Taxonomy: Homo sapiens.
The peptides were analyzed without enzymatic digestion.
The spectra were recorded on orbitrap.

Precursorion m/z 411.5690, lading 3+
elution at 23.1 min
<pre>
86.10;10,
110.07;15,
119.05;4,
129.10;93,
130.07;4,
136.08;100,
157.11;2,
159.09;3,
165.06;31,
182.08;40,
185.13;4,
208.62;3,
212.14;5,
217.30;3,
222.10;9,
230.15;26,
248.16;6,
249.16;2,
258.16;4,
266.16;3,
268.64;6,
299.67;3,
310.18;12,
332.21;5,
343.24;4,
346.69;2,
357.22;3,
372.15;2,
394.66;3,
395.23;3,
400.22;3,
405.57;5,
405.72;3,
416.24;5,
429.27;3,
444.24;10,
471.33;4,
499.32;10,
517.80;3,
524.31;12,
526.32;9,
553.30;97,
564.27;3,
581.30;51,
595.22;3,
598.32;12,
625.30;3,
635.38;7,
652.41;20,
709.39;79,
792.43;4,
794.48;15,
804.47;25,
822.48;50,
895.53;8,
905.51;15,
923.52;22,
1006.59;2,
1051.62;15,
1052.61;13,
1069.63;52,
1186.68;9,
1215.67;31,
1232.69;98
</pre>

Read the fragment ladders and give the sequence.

Precursor m/z = 411.5690, charge = 3+, neutral mass = 1231.685 Da.

y series (read from the C-terminus; start 19.018, water plus a proton):
y1 182.08: +163.06 = Y
y2 310.18: +128.10 = K
y4 524.31: +214.13 = a gap (could be L/I + T, in either order)
y5 652.41: +128.10 = K
From the last y ion to the intact peptide (MH+): 580.28 = an unread stretch

b series, read from the N-terminus, beginning at a proton (1.007):
b2 258.16: +257.15 = a gap (could be E + K, or R + T, in either order)
b3 444.24: +186.08 = W
b4 581.30: +137.06 = H
b5 709.39: +128.09 = K
b6 822.48: +113.09 = L/I
b7 923.52: +101.04 = T
b8 1051.62: +128.10 = K
How far from the last b ion to MH+ minus water? 163.06 = Y

So far the sequence reads [gap 257.15]WHKLTKY, with masses in place of the unread parts. Leu and Ile weigh the same, so both are written L.

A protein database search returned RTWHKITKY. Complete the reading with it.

The gap of 257.15 is RT, calculated 257.149.
The peptide's calculated mass is 1231.683 Da.

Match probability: 99%
Peak labels: 182.08 -> y1, 310.18 -> y2, 524.31 -> y4, 652.41 -> y5, 395.23 -> y6 2+, 258.16 -> b2, 444.24 -> b3, 581.30 -> b4, 709.39 -> b5, 822.48 -> b6, 923.52 -> b7, 1051.62 -> b8, 526.32 -> b8 2+, 635.38 -> y5-NH3, 564.27 -> b4-NH3, 346.69 -> b5-NH3 2+, 804.47 -> b6-H2O, 905.51 -> b7-H2O, 517.80 -> b8-NH3 2+, 416.24 -> a3, 553.30 -> a4, 794.48 -> a6, 895.53 -> a7, 405.57 -> precursor-H2O 3+, 1232.69 -> precursor, 212.14 -> int TK-H2O, 230.15 -> int TK, 266.16 -> int HK, 343.24 -> int KIT, 471.33 -> int KITK, 86.10 -> imm L/I, 110.07 -> imm H, 136.08 -> imm Y, 159.09 -> imm W